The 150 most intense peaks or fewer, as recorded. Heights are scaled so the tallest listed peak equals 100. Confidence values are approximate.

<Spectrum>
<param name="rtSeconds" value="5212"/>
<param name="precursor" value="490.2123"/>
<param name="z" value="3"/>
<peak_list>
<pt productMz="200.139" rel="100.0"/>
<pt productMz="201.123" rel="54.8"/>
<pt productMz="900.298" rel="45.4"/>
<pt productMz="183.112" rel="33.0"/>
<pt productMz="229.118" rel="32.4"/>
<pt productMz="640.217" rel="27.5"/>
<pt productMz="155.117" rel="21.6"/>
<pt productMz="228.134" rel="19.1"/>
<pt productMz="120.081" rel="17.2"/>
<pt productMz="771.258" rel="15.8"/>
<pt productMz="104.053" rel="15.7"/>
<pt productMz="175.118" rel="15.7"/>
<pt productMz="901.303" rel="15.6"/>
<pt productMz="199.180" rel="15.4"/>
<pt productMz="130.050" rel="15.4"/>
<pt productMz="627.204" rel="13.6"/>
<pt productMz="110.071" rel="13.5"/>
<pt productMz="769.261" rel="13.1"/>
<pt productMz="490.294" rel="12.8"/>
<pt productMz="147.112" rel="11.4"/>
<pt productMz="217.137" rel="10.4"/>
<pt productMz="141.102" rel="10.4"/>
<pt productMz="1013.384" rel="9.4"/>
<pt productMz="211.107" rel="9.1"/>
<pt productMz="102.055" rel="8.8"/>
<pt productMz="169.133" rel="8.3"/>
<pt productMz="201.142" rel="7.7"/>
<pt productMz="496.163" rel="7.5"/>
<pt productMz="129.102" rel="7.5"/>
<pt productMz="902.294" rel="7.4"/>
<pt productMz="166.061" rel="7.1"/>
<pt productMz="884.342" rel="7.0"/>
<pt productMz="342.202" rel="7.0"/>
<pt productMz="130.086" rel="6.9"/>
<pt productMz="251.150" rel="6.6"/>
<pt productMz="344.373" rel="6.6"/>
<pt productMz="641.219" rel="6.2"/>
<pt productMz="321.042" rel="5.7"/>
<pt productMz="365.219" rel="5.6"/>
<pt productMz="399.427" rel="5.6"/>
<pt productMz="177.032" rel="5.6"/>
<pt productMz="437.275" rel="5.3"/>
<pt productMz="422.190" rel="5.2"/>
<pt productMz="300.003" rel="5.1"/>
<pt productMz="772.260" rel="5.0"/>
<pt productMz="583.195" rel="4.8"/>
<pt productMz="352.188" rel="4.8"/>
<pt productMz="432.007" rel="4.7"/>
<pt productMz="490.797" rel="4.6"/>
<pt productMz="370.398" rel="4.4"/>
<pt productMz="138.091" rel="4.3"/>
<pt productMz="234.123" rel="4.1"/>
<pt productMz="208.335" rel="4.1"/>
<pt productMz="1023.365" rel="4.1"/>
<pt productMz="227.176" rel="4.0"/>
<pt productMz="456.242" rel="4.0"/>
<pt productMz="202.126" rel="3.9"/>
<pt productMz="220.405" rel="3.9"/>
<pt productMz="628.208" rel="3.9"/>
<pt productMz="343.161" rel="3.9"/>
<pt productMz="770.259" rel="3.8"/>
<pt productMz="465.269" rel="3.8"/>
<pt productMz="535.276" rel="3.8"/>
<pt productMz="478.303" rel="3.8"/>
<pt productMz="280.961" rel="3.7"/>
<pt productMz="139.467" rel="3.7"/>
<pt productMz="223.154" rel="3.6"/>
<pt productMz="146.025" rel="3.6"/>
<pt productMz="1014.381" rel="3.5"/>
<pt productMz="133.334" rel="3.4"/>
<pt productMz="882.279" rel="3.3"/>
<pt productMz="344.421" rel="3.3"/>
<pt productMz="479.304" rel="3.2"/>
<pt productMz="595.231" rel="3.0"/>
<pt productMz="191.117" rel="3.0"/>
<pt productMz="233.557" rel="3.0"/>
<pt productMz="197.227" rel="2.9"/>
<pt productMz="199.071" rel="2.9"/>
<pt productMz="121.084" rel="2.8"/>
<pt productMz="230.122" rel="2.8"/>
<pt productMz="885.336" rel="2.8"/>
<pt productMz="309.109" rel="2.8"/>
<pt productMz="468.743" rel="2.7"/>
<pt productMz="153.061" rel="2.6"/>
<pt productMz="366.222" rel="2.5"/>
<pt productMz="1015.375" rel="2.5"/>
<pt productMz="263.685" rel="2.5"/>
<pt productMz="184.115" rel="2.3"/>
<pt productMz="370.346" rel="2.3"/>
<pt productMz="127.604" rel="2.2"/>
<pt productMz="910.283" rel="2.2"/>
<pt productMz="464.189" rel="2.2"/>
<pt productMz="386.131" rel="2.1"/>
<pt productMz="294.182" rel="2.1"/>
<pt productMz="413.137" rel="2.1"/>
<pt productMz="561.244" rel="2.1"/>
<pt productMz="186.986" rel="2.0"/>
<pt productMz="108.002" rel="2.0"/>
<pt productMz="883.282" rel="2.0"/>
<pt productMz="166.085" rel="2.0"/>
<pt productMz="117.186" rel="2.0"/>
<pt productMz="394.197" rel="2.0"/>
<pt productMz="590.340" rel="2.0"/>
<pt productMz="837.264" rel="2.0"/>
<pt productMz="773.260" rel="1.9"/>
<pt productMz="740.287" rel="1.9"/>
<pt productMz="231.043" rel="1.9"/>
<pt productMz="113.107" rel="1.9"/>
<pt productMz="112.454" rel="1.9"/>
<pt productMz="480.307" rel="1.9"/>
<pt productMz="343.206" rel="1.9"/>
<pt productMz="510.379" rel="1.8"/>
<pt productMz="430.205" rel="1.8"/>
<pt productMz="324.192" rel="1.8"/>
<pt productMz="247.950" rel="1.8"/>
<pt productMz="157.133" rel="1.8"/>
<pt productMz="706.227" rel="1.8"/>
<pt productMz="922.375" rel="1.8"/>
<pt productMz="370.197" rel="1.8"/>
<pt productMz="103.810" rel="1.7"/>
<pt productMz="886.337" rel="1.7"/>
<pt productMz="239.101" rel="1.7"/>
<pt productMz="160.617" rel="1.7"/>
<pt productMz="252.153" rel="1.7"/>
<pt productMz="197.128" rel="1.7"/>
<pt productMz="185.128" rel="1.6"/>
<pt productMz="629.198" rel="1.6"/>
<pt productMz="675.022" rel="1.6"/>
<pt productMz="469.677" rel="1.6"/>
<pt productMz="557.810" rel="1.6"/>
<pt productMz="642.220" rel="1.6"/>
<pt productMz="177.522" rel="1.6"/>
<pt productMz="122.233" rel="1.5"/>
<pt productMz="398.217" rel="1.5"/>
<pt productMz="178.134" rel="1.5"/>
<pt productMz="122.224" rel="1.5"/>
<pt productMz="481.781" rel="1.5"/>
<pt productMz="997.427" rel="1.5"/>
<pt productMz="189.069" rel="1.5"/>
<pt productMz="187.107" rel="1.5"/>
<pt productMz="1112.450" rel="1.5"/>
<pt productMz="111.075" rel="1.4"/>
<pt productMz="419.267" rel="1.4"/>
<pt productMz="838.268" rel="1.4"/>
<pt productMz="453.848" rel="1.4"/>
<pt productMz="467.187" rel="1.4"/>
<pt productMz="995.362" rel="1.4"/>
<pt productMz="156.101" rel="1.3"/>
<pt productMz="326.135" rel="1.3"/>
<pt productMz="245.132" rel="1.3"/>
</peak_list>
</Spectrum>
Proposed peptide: NLDLIMGC(+305.07)ER
Estimated probability: 85%
Monoisotopic mass: 1467.6156 Da
Precursor mass error: -0.4 ppm
Bond coverage: 6 of 9
Source protein: Septum site-determining protein MinD (minD, P0AEZ5)
Location: 45-54
Observed mass: 1467.615 Da
Order not shown by the fragments: N1-L2, G7-E9
Peak assignments: 200.14: a2, 900.30: y5, 228.13: b2, 104.05: M immonium, 175.12: y1, 901.30: y5 iso1, 769.26: y4, 1013.38: y6, 211.11: b2-NH3, 102.06: E immonium, 201.14: a2 iso1, 342.20: int(LDL), 456.24: b4, 343.16: b3, 770.26: y4 iso1, 1014.38: y6 iso1, 882.28: y5-H2O, 883.28: y5-H2O iso1, 343.21: int(LDL) iso1, 995.36: y6-H2O, 326.14: b3-NH3

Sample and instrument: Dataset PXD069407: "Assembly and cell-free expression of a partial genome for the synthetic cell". A multicistronic plasmid carrying several genes relevant to a synthetic cell, forming a partial minimal genome, was expressed in the recombinant PURE cell-free system. Sample details: material: cell-free expression reaction (PURE system); time: 16 h at 37 °C; extract: tryptic digest. Digestion: trypsin. Mass spectrometer used: Q Exactive.